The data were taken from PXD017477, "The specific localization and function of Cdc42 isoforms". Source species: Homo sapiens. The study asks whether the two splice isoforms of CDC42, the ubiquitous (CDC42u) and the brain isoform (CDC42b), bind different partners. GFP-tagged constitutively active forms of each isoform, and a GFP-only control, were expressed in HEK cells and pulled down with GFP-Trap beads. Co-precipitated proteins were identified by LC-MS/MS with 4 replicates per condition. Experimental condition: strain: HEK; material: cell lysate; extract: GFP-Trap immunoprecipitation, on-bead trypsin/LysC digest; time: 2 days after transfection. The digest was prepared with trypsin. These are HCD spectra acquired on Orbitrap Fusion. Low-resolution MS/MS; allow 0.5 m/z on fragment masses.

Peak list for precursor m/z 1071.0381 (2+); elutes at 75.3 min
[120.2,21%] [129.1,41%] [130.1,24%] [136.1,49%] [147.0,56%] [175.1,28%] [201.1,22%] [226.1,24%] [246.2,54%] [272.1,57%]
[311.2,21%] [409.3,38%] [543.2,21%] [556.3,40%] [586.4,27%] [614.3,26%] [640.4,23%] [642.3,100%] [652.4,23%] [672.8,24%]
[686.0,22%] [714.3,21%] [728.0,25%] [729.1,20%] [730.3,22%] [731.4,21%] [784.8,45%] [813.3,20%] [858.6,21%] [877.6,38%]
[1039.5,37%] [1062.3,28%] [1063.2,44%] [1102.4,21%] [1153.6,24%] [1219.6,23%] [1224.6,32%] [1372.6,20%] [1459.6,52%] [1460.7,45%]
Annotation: 147.0 y1 +K, 246.2 y2 +V, 409.3 y3 +Y, 556.3 y4 +F, 272.1 b2 +RD, 543.2 b5 +PSS, 642.3 b6 +V, 1039.5 b10, 1153.6 b11 +N, 1224.6 b12 +A, 652.4 y5-17, 728.0 b14-18^2+, 129.1 a1, 614.3 a6, 1062.3 p-18^2+, 120.2 Imm-F, 136.1 Imm-Y
Interpretation: RDPSSVPNADNAFTLFYVK - high, 99%
Modified residues: none | Formula: C97H145N25O30 | Error: +1.3 ppm | Cleavages seen: 10 of 18 | Taxon: Homo sapiens | Order not fixed by the main ion series: R1-D2, P3-S5, P7-D10, F13-L15